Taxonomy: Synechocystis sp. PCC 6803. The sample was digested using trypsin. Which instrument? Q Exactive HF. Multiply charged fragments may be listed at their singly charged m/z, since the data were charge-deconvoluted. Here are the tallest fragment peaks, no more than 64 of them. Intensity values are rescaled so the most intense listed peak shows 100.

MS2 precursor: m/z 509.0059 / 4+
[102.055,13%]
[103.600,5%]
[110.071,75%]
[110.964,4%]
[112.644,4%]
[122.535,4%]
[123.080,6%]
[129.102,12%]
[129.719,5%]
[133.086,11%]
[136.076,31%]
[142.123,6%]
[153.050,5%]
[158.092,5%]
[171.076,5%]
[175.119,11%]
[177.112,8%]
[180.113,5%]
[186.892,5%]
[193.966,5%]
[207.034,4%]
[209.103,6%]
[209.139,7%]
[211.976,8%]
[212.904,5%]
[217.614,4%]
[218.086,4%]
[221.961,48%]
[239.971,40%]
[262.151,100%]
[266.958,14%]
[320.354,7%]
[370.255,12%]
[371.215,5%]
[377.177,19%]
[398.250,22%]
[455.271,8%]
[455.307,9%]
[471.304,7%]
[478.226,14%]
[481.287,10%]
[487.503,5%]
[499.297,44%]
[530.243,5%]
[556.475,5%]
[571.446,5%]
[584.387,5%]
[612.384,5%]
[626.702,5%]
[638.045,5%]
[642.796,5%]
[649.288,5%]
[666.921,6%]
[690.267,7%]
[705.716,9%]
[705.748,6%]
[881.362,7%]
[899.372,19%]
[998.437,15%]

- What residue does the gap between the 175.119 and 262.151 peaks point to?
  Here the gap is 87.032, a match for serine (S) with its residue mass of 87.032.

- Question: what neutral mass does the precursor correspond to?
  Taking the proton mass 1.00728 off the m/z and then multiplying by 4 gives 2031.994 Da.

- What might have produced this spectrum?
  ARGITINTAHVEYETDSR
P(correct): 99%
Also possible: none close

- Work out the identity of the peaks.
  175.119 = y1+ | 262.151 = y2+ | 377.177 = y3+ | 478.226 = y4+ | 899.372 = y7+ | 998.437 = y8+ | 398.250 = b4+ | 499.297 = b5+ | 612.384 = b6+ | 158.092 = y1-NH3+ | 881.362 = y7-H2O+ | 481.287 = b5-H2O+ | 370.255 = a4+ | 471.304 = a5+ | 584.387 = a6+ | 209.103 = AH internal | 102.055 = immonium E | 110.071 = immonium H | 136.076 = immonium Y